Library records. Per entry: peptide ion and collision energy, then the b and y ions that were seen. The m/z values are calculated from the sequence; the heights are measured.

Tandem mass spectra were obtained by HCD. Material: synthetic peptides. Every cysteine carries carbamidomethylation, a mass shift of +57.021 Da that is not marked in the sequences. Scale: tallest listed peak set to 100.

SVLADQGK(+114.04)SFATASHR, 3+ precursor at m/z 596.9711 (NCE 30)
175.12	9	y1
187.11	49	b2
200.11	1	y3^2
235.63	1	y4^2
286.15	4	y5^2
300.19	13	b3
312.18	6	y2
321.67	2	y6^2
371.23	3	b4
399.21	14	y3
438.72	4	y8^2
470.25	17	y4
486.26	2	b5
559.79	7	y9^2
571.29	36	y5
588.30	19	y10^2
642.33	26	y6
652.33	13	y11^2
709.84	38	y12^2
745.36	71	y13^2
789.40	16	y7
801.90	100	y14^2
876.43	30	y8
1118.57	3	y9
1175.59	8	y10

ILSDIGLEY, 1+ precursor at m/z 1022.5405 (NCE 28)
227.18	22	b2
311.12	8	y2
314.21	6	b3
424.21	4	y3
429.23	100	b4
481.23	4	y4
542.32	19	b5
594.31	10	y5
599.34	58	b6
709.34	1	y6
712.42	18	b7
796.37	2	y7
841.47	12	b8

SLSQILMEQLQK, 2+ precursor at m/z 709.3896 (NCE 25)
147.11	17	y1
201.12	25	b2
275.17	9	y2
288.16	8	b3
388.26	11	y3
416.21	19	b4
516.31	15	y4
529.30	22	b5
565.82	3	y9^2
609.33	14	y10^2
642.38	9	b6
645.36	27	y5
773.42	5	b7
776.40	50	y6
889.48	100	y7
1002.57	40	y8
1030.52	2	b9
1130.62	9	y9
1143.61	3	b10
1217.66	22	y10

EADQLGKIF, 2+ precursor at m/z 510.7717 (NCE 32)
166.09	100	y1
201.09	12	b2
279.17	45	y2
407.27	10	y3
444.17	6	b4
464.29	75	y4
557.26	13	b5
577.37	28	y5
705.43	8	y6
742.37	7	b7
820.46	19	y7
855.46	15	b8

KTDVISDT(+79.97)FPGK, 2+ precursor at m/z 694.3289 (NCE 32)
147.11	13	y1
204.13	11	y2
230.15	11	b2
301.19	100	y3
345.18	17	b3
444.25	15	b4
448.26	20	y4
557.33	19	b5
644.36	4	b6
759.39	12	b7
831.33	17	y7
944.41	11	y8
1043.48	6	y9
1087.47	5	b9
1158.51	7	y10
1241.54	2	b11
1259.56	15	y11

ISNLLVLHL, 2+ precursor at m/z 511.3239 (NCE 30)
132.10	1	y1
201.12	49	b2
269.16	100	y2
315.17	57	b3
354.24	2	y6^2
382.24	57	y3
428.25	27	b4
445.78	1	b8^2
481.31	58	y4
541.33	4	b5
594.40	89	y5
640.40	8	b6
707.48	33	y6
821.52	66	y7
890.55	13	b8
908.56	98	y8

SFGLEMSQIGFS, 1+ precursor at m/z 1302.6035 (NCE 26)
534.26	53	b5
665.30	37	b6
752.33	33	b7
769.35	40	y7
880.39	86	b8
993.47	100	b9
1197.56	29	b11

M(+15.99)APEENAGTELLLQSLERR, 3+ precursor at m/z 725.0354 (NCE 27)
219.08	16	b2
331.22	1	y2
707.90	6	y12^2
743.42	5	y13^2
800.44	9	y14^2
864.97	15	y15^2
929.49	9	y16^2
978.01	100	y17^2
1013.53	5	y18^2

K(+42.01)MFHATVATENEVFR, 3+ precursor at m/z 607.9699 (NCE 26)
175.12	11	y1
293.64	7	b4^2
302.15	7	b2
322.19	22	y2
329.16	9	b5^2
332.67	2	y5^2
379.69	34	b6^2
397.20	1	y6^2
421.26	33	y3
429.22	16	b7^2
447.72	11	y7^2
449.22	1	b3
464.74	19	b8^2
483.24	11	y8^2
515.26	14	b9^2
550.30	29	y4
579.78	3	b10^2
583.30	2	y10^2
586.28	7	b4
657.32	12	b5
664.34	100	y5
687.34	5	y12^2
701.33	12	b12^2
758.37	39	b6
760.88	2	y13^2
793.38	54	y6
826.40	2	y14^2
857.43	52	b7
894.43	62	y7
928.47	49	b8
965.47	39	y8
1029.52	12	b9
1064.54	6	y9
1158.56	6	b10

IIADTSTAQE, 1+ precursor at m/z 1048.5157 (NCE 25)
227.18	19	b2
276.12	41	y2
298.21	9	b3
347.16	17	y3
413.24	26	b4
448.20	23	y4
514.29	64	b5
535.24	38	y5
601.32	36	b6
636.28	31	y6
702.37	44	b7
751.31	17	y7
773.40	100	b8
822.35	36	y8
901.46	76	b9
935.43	4	y9

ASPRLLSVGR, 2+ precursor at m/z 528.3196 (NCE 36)
159.08	29	b2
175.12	79	y1
232.14	19	y2
331.21	13	y3
400.76	3	y7^2
412.23	24	b4
418.24	52	y4
449.29	78	y8^2
492.80	16	y9^2
525.31	10	b5
531.32	71	y5
638.40	25	b6
644.41	100	y6
725.43	36	b7
800.51	3	y7
824.50	30	b8
881.52	86	b9

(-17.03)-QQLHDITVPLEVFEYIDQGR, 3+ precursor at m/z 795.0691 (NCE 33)
175.12	19	y1
232.14	22	y2
360.20	70	y3
475.23	46	y4
490.24	13	b4
588.31	40	y5
605.27	44	b5
629.33	14	b11^2
718.35	60	b6
751.37	95	y6
819.40	36	b7
880.42	66	y7
918.47	100	b8
1027.48	94	y8
1126.55	27	y9
1255.60	15	y10
1257.65	35	b11
1356.72	21	b12

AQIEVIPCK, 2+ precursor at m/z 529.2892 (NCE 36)
147.11	2	y1
200.10	39	b2
307.14	13	y2
313.19	5	b3
404.20	100	y3
442.23	2	b4
517.28	9	y4
616.35	4	y5
745.39	7	y6
858.48	6	y7